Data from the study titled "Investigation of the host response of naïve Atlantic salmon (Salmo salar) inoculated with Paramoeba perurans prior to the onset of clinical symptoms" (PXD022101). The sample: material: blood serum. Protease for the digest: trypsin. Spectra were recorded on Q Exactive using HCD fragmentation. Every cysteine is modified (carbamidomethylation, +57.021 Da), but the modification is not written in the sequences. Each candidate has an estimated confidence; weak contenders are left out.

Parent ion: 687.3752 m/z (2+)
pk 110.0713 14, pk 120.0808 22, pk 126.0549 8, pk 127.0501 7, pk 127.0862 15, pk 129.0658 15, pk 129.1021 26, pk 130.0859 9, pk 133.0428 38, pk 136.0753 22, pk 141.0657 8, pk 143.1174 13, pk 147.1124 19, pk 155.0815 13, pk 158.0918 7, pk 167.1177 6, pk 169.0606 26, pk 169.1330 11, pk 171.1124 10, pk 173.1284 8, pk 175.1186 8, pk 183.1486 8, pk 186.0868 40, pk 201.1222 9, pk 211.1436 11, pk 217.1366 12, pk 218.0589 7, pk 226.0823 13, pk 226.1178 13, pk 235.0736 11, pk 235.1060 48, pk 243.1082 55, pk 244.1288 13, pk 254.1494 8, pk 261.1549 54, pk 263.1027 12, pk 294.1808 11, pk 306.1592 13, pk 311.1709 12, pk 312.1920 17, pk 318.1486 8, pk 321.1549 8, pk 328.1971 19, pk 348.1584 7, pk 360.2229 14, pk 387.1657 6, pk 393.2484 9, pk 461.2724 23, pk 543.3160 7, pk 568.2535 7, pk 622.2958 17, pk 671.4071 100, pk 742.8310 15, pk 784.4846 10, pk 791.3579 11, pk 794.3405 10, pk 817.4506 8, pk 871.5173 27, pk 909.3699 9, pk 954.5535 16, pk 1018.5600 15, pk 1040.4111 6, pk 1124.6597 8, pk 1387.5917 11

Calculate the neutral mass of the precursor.
Neutral mass: 1372.736 Da; formula: (m/z − 1.00728) × 2.

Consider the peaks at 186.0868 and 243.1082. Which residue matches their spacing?
The separation is 57.0214, consistent with glycine (G) at residue mass 57.0215.

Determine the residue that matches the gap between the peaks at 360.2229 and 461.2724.
Observed 101.0495, residue mass 101.0477, matched to threonine (T).

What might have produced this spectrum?
GQGLM(+15.99)SLPLTVNK
Probability correct: 99%
Other possibilities: nothing close

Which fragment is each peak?
147.1124: y1, 261.1549: y2, 360.2229: y3, 461.2724: y4, 671.4071: y6, 784.4846: y7, 871.5173: y8, 1018.5600: y9, 186.0868: b2, 243.1082: b3, 129.1021: y1-H2O, 130.0859: y1-NH3, 244.1288: y2-NH3, 954.5535: y9-CH4SO, 1124.6597: y11-CH4SO, 169.0606: b2-NH3, 226.0823: b3-NH3, 158.0918: a2, 143.1174: internal GL-CO, 171.1124: internal GL, 173.1284: internal SL-CO, 183.1486: internal LP-CO, 201.1222: internal SL, 211.1436: internal LP, 235.0736: internal M(+15.99)S, 294.1808: internal PLT-H2O, 312.1920: internal PLT, 318.1486: internal GLM(+15.99), 348.1584: internal LM(+15.99)S